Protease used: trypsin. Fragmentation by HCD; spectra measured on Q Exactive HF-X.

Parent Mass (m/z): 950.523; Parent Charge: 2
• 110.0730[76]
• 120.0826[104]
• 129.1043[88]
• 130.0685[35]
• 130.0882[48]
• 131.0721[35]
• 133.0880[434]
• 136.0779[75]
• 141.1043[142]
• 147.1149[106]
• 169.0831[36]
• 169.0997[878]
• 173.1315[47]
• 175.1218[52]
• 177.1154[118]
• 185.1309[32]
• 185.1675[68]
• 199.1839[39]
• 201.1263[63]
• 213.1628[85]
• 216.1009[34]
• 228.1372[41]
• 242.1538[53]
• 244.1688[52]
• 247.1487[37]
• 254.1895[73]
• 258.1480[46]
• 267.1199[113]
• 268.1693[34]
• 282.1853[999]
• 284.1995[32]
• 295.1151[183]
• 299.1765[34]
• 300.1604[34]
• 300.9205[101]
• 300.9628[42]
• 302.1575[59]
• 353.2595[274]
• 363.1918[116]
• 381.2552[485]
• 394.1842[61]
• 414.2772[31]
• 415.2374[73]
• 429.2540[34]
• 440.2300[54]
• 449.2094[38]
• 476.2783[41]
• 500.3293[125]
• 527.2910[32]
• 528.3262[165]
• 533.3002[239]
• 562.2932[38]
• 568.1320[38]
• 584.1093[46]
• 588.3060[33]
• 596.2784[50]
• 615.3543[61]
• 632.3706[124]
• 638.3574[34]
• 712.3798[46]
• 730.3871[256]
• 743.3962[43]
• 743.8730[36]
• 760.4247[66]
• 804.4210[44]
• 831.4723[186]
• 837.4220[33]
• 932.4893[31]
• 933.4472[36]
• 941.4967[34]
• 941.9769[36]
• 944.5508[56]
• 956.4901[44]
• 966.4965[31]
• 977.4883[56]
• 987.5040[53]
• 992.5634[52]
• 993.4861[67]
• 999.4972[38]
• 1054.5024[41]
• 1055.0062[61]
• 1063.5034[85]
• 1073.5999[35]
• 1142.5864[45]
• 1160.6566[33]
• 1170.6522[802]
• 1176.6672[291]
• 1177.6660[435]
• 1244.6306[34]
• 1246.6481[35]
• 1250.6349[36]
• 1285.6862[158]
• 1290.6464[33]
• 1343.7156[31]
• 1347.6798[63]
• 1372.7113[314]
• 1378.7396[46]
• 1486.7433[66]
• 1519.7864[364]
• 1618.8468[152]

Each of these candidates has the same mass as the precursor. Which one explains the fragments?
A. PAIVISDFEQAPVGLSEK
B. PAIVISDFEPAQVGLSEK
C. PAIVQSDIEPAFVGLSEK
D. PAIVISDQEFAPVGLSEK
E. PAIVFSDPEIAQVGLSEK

PAIVFSDPEIAQVGLSEK, option E.

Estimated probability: 99%
Peak annotations: 120.0826 imm. F, 129.1043 y1-H2O+, 130.0882 y1-NH3+, 141.1043 a2+, 147.1149 y1+, 169.0997 b2+, 173.1315 int. LS-CO, 185.1309 int. AI, 185.1675 int. IV-CO, 201.1263 int. LS, 213.1628 int. IV, 228.1372 int. QV, 247.1487 int. VF, 254.1895 a3+, 258.1480 y2-H2O+, 282.1853 b3+, 284.1995 int. AIV, 299.1765 int. AQV, 353.2595 a4+, 363.1918 y3+, 381.2552 b4+, 449.2094 int. VFSD, 476.2783 y4+, 500.3293 a5+, 528.3262 b5+, 533.3002 y5+, 615.3543 b6+, 632.3706 y6+, 638.3574 int. PEIAQV, 712.3798 b7-H2O+, 730.3871 b7+, 760.4247 y7+, 831.4723 y8+, 944.5508 y9+, 956.4901 b9+, 1073.5999 y10+, 1170.6522 y11+, 1285.6862 y12+, 1372.7113 y13+, 1519.7864 y14+, 1618.8468 y15+